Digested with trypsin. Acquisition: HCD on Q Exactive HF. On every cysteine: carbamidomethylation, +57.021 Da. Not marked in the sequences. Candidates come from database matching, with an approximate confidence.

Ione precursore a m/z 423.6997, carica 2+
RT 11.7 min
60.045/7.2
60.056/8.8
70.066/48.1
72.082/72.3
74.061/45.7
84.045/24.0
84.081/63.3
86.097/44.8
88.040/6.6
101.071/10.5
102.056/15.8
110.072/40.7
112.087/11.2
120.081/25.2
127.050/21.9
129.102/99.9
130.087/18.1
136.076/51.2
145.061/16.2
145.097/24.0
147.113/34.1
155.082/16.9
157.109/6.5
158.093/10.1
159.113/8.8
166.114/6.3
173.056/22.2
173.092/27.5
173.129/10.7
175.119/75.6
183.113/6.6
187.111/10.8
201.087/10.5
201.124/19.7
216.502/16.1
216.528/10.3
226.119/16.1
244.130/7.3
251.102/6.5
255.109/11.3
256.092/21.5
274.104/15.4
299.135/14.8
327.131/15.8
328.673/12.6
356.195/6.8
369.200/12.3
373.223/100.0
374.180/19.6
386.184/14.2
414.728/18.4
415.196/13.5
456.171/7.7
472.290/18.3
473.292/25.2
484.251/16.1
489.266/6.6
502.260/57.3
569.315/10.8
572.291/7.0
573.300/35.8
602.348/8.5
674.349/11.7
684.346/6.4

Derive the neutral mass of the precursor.
845.385 Da, from (m/z − 1.00728) × 2.

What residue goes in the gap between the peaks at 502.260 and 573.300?
For a gap of 71.040, the match is alanine (A), with residue mass 71.037.

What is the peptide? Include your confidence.
GDTAEPTR, very high, 99%

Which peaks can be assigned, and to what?
m/z 70.066: imm. P
m/z 74.061: imm. T
m/z 84.045: imm. E-H2O
m/z 88.040: imm. D
m/z 102.056: imm. E
m/z 112.087: imm. R-NH3
m/z 145.061: a2
m/z 157.109: y1-H2O
m/z 158.093: y1-NH3
m/z 173.056: b2
m/z 175.119: y1
m/z 256.092: b3-H2O
m/z 274.104: b3
m/z 327.131: b4-H2O
m/z 328.673: y6-H2O++
m/z 356.195: y3-NH3
m/z 373.223: y3
m/z 386.184: y7-H2O++
m/z 456.171: b5-H2O
m/z 484.251: y4-H2O
m/z 502.260: y4
m/z 573.300: y5
m/z 674.349: y6

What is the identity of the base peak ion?
What appears at m/z 373.223 is y3, namely the last 3 residues (PTR), charge 1+.

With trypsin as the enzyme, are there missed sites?
No missed cleavages.

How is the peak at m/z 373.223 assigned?
m/z 373.223 represents y3, namely the last 3 residues (PTR), charge 1+.